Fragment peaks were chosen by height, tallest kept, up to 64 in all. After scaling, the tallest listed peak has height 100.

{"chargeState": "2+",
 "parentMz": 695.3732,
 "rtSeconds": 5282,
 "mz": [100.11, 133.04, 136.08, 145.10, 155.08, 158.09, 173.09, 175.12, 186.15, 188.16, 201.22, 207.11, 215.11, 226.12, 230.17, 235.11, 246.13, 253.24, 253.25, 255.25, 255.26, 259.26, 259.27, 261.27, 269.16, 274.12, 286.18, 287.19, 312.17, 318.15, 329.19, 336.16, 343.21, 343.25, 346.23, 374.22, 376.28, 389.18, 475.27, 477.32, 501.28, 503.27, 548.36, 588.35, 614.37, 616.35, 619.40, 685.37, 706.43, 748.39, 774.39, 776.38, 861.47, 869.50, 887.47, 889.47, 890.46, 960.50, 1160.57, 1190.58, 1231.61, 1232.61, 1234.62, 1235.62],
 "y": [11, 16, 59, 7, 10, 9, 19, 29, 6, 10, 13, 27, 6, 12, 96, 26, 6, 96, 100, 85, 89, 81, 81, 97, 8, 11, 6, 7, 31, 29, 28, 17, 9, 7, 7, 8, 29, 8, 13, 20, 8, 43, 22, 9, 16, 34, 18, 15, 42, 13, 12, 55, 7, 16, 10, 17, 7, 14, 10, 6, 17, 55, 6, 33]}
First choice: [+229.1629]-GSEIC[+57.0215]IATPGR (high)
Modified residues: a TMT 6/10/11-plex tag on the N-terminus and carbamidomethylation on C5 | Monoisotopic mass: 1388.7285 Da | Intensity explained: 28% | Cleavages seen: 9 of 10 | Neutral mass: 1388.732 Da
Ion assignments:
- 133.04: immonium C(cam)
- 158.09: y1-17
- 175.12: y1
- 215.11: y2-17
- 230.17: intact tag
- 286.18: IAT internal
- 287.19: b1
- 312.17: y3-17
- 329.19: y3
- 346.23: a2
- 374.22: b2
- 475.27: a3
- 501.28: y5
- 503.27: b3
- 588.35: a4
- 616.35: b4
- 748.39: a5
- 774.39: y7
- 776.38: b5
- 861.47: a6
- 887.47: y8
- 889.47: b6
- 960.50: b7

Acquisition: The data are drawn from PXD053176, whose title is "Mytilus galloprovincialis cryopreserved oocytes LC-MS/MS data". The biological source of the sample is Mytilus galloprovincialis. Experimental condition: material: oocytes; multiplexed conditions: seawater control, DMSO 1.5 M, ethylene glycol 1.5 M, each cryoprotectant with flash freezing or monitored slow freezing; fraction: 4. Proteins were subjected to digestion with trypsin. Data were collected on LTQ Orbitrap Elite.